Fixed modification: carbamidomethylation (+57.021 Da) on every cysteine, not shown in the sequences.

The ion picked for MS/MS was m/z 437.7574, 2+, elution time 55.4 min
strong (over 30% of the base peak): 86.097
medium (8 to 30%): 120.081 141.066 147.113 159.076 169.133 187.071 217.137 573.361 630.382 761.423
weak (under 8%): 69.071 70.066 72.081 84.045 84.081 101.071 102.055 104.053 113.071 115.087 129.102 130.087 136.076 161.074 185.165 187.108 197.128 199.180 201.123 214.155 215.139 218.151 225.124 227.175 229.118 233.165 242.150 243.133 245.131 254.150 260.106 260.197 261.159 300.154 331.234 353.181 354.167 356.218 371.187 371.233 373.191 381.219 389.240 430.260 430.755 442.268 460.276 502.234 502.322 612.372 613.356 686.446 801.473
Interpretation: IMQLELK
Confidence in the match: 0.99
Modifications: none | Theoretical neutral mass: 873.4994 Da | Error: +1.0 ppm | Intensity explained: 62% | Backbone bonds with an ion: 6 of 6 | Stretches of unproven order: none
What each peak is:
mz,ion
86.10,immonium L/I
217.14,a2
761.42,y6
147.11,y1
630.38,y5
129.10,y1-H2O
613.36,y5-NH3
260.20,y2
104.05,immonium M
243.13,int. LE
356.22,int. LEL
101.07,immonium Q
502.32,y4
84.08,immonium K-NH3
260.11,int. MQ
130.09,y1-NH3
245.13,b2
612.37,y5-H2O
502.23,int. MQLE
389.24,y3
381.22,y6^2
84.05,immonium E-H2O
373.19,b3
371.23,y3-H2O
215.14,int. LE-CO
242.15,int. QL
225.12,int. LE-H2O
214.16,int. QL-CO
102.06,immonium E
Probably mixed in: ADILEIAK, 2+, precursor 436.76. Ions: b2 187.07, y2 218.15, b3 300.15, y3 331.23, y4 460.28, y5 573.36, y6 686.45, y7 801.47

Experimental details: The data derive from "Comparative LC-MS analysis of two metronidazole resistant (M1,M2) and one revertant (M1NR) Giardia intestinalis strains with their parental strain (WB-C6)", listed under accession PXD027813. organism=Giardia lamblia ATCC 50803. Experimental condition: material: trophozoite cells; medium: TYI-S-33; strain: WB-C6; genotype: parental, metronidazole sensitive. Proteolytic enzyme: trypsin. The fragmentation method was HCD, and the measurements were made on Q Exactive Plus.